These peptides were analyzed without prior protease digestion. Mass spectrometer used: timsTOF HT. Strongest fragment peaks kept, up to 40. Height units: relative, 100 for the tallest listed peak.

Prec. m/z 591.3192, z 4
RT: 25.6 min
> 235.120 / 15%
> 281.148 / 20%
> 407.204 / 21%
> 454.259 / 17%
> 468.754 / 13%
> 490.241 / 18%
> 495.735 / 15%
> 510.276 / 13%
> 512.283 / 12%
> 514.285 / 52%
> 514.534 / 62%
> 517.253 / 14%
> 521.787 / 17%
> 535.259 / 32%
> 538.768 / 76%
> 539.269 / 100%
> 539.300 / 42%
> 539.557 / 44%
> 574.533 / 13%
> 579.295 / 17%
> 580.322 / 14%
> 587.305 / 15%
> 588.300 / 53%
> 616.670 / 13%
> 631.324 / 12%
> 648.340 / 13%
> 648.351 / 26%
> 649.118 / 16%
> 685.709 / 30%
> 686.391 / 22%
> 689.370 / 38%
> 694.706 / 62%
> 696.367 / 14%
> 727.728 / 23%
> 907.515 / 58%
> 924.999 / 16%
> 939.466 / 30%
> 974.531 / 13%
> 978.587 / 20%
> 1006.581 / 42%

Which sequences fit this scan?
PHATQLYQHVPEKRWPIVY
Confidence: 99%

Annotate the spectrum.
281.148  y2
235.120  b2
407.204  b4
535.259  b5
648.351  b6
939.466  b8
538.768  b9^2
588.300  b10^2
694.706  b17^3
727.728  b18^3
517.253  b5-18
631.324  b6-17
579.295  b10-18^2
539.269  b9^2 13C

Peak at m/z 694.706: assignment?
You are looking at b17^3 at m/z 694.706, which corresponds to the first 17 residues (PHATQLYQHVPEKRWPI), charge 3+.

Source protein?
Histone deacetylase 11 (Hdac11, Q91WA3), residues 2 to 20.

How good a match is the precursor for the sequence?
The calculated m/z equals 591.3168; accordingly, the error equals +4.0 ppm.